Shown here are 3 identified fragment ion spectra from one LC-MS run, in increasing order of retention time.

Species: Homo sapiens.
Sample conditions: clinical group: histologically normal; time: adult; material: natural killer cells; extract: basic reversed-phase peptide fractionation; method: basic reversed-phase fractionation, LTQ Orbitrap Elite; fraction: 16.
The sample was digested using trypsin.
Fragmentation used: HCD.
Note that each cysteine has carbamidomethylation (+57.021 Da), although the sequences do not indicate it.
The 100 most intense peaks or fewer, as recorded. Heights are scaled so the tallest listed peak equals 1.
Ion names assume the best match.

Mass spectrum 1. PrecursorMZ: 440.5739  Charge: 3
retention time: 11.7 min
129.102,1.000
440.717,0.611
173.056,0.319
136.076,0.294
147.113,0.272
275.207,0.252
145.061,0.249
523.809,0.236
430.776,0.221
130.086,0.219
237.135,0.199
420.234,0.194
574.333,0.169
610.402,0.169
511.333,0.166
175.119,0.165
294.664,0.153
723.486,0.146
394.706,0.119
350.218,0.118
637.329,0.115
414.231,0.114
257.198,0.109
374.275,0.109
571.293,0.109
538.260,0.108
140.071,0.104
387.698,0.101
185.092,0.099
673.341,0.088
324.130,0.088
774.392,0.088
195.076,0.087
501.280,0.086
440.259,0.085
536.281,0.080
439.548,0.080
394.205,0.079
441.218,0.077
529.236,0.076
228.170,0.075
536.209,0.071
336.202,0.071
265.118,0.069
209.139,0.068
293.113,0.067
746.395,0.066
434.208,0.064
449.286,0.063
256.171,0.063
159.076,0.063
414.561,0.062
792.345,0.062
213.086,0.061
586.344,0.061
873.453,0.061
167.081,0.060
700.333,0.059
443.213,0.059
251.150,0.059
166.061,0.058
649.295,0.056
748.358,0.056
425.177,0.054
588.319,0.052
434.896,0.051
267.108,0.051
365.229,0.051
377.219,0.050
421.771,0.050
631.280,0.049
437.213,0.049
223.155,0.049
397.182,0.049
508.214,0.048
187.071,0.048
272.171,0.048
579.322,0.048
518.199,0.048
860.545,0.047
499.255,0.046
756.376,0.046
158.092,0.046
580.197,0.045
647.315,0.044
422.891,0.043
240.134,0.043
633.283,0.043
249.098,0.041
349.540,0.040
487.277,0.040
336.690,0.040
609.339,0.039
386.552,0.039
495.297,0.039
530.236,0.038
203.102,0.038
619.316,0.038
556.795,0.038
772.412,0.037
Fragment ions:
147.11,y(1)
275.21,y(2)
374.28,y(3)
511.33,y(4)
256.17,y(4)++
610.40,y(5)
723.49,y(6)
860.55,y(7)
430.78,y(7)++
495.30,y(8)++
523.81,y(9)++
349.54,y(9)+++
574.33,y(10)++
173.06,b(1)
129.10,y(1)-H2O
130.09,y(1)-NH3
257.20,y(2)-H2O
145.06,a(1)
434.90,precursor-NH3+++
324.13,GEH internal
336.20,VHV internal
350.22,HLV internal
365.23,HVK internal
425.18,TGEH internal
437.21,GEHL internal
449.29,LVHV internal
487.28,HLVH internal
Candidates, best first:
* (carb)-ETGEHLVHVKK	99%
Formula: C57H94N18O18

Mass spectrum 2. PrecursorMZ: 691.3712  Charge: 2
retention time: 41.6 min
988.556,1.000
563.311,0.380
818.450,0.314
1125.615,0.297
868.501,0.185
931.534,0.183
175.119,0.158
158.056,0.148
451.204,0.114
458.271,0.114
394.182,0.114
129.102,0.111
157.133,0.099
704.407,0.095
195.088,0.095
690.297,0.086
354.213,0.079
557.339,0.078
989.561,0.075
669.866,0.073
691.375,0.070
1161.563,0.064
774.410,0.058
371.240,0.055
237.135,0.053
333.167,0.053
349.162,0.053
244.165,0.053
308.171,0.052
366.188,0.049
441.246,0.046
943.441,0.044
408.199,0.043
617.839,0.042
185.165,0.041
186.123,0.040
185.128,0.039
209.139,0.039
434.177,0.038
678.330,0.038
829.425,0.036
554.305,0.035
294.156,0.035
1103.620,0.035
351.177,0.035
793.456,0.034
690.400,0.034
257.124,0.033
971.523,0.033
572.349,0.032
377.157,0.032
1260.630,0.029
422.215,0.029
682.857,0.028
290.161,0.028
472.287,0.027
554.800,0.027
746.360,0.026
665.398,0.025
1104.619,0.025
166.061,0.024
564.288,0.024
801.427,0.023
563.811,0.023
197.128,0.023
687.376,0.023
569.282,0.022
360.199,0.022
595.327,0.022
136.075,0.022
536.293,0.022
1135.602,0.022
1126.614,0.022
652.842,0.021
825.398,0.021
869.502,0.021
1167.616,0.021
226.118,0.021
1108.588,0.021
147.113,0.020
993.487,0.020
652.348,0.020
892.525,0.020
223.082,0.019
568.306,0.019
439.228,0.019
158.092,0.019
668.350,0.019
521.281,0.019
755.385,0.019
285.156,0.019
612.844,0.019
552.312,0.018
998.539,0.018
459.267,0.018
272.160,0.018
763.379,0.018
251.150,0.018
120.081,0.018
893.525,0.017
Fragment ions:
175.12,y(1)
371.24,y(3)
458.27,y(4)
557.34,y(5)
704.41,y(6)
818.45,y(7)
931.53,y(8)
988.56,y(9)
1125.62,y(10)
563.31,y(10)++
612.84,y(11)++
158.06,b(1)
257.12,b(2)
394.18,b(3)
451.20,b(4)
564.29,b(5)
678.33,b(6)
825.40,b(7)
158.09,y(1)-NH3
354.21,y(3)-NH3
441.25,y(4)-NH3
687.38,y(6)-NH3
801.43,y(7)-NH3
971.52,y(9)-NH3
1108.59,y(10)-NH3
554.31,y(10)-H2O++
554.80,y(10)-NH3++
377.16,b(3)-NH3
434.18,b(4)-NH3
993.49,b(9)-H2O
366.19,a(3)
536.29,a(5)
682.86,precursor-NH3++
195.09,HG internal
197.13,PV internal
209.14,VH-CO internal
237.14,VH internal
285.16,GIN internal
294.16,VHG internal
308.17,HGI internal
422.22,HGIN internal
120.08,immonium F
563.81,y(10)++ isotope
989.56,y(9) isotope
1126.61,y(10) isotope
Candidates, best first:
* (carb)-NVHGINFVSPVR	99%
Formula: C61H96N20O17

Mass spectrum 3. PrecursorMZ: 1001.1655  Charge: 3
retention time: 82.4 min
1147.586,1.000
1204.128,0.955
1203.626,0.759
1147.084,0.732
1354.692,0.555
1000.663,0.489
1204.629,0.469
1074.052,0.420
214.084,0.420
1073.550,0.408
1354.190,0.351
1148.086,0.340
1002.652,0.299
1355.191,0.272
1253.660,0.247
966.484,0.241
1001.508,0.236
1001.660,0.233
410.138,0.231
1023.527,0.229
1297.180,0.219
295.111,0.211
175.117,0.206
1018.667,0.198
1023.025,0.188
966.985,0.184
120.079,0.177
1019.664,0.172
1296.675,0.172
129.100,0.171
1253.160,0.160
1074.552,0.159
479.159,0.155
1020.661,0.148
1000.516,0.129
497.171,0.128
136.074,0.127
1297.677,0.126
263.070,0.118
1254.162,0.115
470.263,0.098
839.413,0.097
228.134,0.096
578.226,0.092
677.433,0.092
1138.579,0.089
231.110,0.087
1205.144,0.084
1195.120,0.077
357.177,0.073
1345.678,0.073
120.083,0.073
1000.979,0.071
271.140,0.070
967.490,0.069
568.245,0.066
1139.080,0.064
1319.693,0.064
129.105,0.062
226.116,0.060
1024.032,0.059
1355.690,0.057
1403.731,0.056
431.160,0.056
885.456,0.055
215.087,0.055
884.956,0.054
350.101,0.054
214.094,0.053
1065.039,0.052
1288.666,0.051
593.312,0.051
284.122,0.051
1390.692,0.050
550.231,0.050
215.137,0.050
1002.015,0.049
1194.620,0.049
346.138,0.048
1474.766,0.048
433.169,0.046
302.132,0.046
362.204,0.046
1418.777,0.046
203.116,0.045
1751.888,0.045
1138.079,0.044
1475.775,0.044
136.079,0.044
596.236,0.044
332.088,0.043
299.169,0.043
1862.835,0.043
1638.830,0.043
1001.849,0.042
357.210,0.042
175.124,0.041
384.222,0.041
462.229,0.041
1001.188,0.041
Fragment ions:
175.12,y(1)
677.43,y(5)
884.96,y(14)++
966.48,y(15)++
1023.03,y(16)++
1073.55,y(17)++
1147.08,y(18)++
1203.63,y(19)++
1253.16,y(20)++
1296.68,y(21)++
1354.19,y(22)++
295.11,b(2)
410.14,b(3)
497.17,b(4)
596.24,b(5)
1403.73,y(11)-NH3
1474.77,y(12)-NH3
1065.04,y(17)-NH3++
1138.08,y(18)-H2O++
1138.58,y(18)-NH3++
1194.62,y(19)-H2O++
1345.68,y(22)-NH3++
231.11,b(2)-CH4SO
346.14,b(3)-CH4SO
433.17,b(4)-CH4SO
479.16,b(4)-H2O
578.23,b(5)-H2O
568.25,a(5)
215.14,TL internal
263.07,M(ox)D internal
284.12,DSV-H2O internal
302.13,DSV internal
332.09,M(ox)DS-H2O internal
350.10,M(ox)DS internal
362.20,IFT internal
120.08,immonium F
136.07,immonium Y
885.46,y(14)++ isotope
966.99,y(15)++ isotope
967.49,y(15)++ 2nd isotope
1023.53,y(16)++ isotope
1024.03,y(16)++ 2nd isotope
1074.05,y(17)++ isotope
1074.55,y(17)++ 2nd isotope
1139.08,y(18)-NH3++ isotope
1147.59,y(18)++ isotope
1148.09,y(18)++ 2nd isotope
1195.12,y(19)-H2O++ isotope
1204.13,y(19)++ isotope
1204.63,y(19)++ 2nd isotope
1253.66,y(20)++ isotope
1254.16,y(20)++ 2nd isotope
1297.18,y(21)++ isotope
1297.68,y(21)++ 2nd isotope
1354.69,y(22)++ isotope
1355.19,y(22)++ 2nd isotope
1355.69,y(22)++ 3rd isotope
1475.78,y(12)-NH3 isotope
Candidates, best first:
* FM(ox)DSVIFTLYNYASNQREEYLLLR	99%
Formula: C137H205N33O41S